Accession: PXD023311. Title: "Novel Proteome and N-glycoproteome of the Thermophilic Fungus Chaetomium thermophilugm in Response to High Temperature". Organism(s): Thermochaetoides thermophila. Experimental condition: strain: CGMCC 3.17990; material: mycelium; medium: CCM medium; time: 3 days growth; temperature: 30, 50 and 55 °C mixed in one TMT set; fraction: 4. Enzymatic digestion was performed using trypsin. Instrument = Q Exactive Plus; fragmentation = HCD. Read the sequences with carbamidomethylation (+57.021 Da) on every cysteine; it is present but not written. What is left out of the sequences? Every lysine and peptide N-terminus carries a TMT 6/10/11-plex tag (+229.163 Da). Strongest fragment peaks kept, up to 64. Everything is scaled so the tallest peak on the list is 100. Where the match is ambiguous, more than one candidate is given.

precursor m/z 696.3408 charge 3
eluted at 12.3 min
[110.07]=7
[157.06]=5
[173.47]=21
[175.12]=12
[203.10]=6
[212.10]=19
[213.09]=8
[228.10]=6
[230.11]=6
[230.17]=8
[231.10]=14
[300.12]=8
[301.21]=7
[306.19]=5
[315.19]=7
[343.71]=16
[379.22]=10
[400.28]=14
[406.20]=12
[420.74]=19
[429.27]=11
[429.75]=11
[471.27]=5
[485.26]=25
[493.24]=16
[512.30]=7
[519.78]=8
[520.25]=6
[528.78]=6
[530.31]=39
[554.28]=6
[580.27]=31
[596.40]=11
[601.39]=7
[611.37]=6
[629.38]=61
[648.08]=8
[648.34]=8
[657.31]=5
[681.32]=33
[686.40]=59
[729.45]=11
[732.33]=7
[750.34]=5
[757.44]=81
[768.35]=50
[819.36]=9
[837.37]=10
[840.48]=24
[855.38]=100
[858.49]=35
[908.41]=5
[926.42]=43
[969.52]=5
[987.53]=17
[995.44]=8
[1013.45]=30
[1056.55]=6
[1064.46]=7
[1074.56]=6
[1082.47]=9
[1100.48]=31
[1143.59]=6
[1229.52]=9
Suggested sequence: AQTVGATESSASSTSSGSSR (99%)
PTMs: only the fixed ones
Calculated mass: 2085.9977 Da
Error: +1.4 ppm
Protein: Putative anaphase spindle elongation protein (CTHT_0026840, G0S6T8)
Location: 638-657
Protein's organism: Chaetomium thermophilum
Observed mass: 2086.001 Da
Residues the ladder does not order: G17-S19
Fragment ions: y1 = 175.12, y4 = 406.20, y5 = 493.24, y6 = 580.27, y7 = 681.32, y8 = 768.35, y9 = 855.38, y10 = 926.42, y11 = 1013.45, y12 = 1100.48, y13 = 1229.52, b1 = 301.21, b2 = 429.27, b3 = 530.31, b4 = 629.38, b5 = 686.40, b6 = 757.44, b7 = 858.49, b8 = 987.53, b9 = 1074.56, y8-H2O = 750.34, y9-H2O = 837.37, y10-H2O = 908.41, y11-H2O = 995.44, y12-H2O = 1082.47, b3-H2O = 512.30, b4-H2O = 611.37, b7-H2O = 840.48, b8-H2O = 969.52, b9-H2O = 1056.55, b10-H2O = 1143.59, a4 = 601.39, a6 = 729.45, int(TE-CO) = 203.10, int(QT-H2O) = 212.10, int(TE-H2O) = 213.09, int(QT) = 230.11, int(TE) = 231.10, whole tag = 230.17